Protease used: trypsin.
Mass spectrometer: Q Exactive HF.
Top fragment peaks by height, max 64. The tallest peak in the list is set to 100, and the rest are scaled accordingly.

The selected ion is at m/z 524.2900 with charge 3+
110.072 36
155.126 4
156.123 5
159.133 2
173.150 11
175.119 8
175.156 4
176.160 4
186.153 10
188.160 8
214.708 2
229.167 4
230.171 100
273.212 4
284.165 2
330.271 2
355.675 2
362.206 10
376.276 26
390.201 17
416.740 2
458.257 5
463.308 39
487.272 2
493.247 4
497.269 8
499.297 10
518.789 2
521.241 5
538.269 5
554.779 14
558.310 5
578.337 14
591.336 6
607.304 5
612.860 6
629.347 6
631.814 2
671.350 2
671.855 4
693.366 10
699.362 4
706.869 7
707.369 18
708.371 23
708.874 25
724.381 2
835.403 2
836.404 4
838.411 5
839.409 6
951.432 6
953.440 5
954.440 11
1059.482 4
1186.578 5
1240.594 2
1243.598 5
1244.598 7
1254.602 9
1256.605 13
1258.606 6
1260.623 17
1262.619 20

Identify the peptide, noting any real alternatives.
(+229.16)-C(+57.02)MK(+229.16)DDSK(+229.16)
Chance of being right: 0.99

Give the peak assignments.
mz,ion
230.171,tag ion
463.308,y(2)
376.276,y(1)
390.201,b(1)
578.337,y(3)
554.779,b(5)++
693.366,y(4)
362.206,a(1)
497.269,b(4)++
591.336,y(6)++
521.241,b(2)
493.247,a(2)